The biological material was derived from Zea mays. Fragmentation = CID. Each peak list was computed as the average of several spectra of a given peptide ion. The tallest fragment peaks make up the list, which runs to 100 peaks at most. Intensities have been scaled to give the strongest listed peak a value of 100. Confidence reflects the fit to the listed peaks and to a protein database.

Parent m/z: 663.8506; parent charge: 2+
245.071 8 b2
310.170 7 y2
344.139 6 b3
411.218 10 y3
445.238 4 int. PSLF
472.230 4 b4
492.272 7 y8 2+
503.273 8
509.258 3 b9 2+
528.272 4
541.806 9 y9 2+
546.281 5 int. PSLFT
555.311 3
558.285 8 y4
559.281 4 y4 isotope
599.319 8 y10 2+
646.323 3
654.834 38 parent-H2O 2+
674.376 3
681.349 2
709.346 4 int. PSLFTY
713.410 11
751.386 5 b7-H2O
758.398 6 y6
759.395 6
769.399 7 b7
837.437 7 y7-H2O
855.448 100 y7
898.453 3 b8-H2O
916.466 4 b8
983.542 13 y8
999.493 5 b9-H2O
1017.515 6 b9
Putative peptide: EDVKPSLFTYK
Assignment confidence: 0.99
Modifications: none
Elemental formula: C62H95N13O19
Share of listed intensity explained: 87%
Order not shown by the fragments: S6-L7, Y10-K11